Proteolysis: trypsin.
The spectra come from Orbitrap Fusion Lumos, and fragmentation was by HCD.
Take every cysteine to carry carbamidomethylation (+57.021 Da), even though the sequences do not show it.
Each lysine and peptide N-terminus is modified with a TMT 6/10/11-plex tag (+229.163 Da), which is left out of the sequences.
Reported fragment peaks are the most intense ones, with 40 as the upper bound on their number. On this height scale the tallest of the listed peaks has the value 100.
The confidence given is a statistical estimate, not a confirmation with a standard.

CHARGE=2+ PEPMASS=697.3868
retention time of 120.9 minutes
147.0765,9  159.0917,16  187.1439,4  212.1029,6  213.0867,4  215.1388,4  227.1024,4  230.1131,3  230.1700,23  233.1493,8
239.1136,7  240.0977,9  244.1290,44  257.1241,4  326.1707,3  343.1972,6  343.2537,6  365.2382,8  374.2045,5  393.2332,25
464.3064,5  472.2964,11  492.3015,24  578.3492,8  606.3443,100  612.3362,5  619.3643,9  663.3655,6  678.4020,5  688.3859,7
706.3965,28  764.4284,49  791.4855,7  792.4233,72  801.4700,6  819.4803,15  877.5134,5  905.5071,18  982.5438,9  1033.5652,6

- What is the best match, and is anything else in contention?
  YVNWIQQTI (prob. 99%)

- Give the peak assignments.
  233.1493 [y2 +TI], 393.2332 [b1 +Y], 492.3015 [b2 +V], 606.3443 [b3 +N], 792.4233 [b4 +W], 905.5071 [b5 +I], 1033.5652 [b6 +Q], 215.1388 [y2-H2O], 343.1972 [y3-H2O], 365.2382 [a1], 464.3064 [a2], 578.3492 [a3], 764.4284 [a4], 877.5134 [a5], 688.3859 [parent-H2O 2+], 212.1029 [internal-QT-H2O], 230.1131 [internal-QT], 257.1241 [internal-QQ], 159.0917 [W immonium], 230.1700 [intact tag]

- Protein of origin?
  Trypsin (P00761, Sus scrofa), residues 220 to 228 (not unique: other genes encoding it, 1).

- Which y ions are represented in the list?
  y2.